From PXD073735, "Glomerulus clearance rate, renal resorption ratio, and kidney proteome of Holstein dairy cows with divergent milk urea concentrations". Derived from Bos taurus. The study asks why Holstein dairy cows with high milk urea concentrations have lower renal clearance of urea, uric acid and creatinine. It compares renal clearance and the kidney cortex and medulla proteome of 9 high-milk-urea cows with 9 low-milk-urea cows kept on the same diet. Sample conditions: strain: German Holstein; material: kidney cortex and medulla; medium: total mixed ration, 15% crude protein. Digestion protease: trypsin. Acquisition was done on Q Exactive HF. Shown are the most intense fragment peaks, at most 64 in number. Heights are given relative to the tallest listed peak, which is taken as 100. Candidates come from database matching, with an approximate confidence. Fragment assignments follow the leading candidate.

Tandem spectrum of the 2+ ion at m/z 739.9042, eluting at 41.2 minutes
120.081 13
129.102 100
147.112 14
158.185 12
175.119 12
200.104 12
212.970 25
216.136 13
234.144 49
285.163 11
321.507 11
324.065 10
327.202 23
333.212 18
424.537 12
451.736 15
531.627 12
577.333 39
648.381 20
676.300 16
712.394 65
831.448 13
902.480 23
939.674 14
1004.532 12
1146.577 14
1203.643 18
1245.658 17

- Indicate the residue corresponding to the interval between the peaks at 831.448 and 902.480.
  The two peaks differ by 71.032; this matches alanine (A), residue mass 71.037.

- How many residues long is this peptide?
  13 residues in total.

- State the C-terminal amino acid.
  K (lysine).

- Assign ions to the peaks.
  y1: 147.112
y2: 234.144
y3: 333.212
y5: 577.333
y6: 648.381
y9: 1004.532
y11: 1203.643
b7: 831.448
b8: 902.480
b8++: 451.736
b10: 1146.577
b11: 1245.658
y1-H2O: 129.102
y2-H2O: 216.136
int AQ: 200.104
F immonium: 120.081

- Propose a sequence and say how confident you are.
  1) KFAQEQVAPFVSK: 99%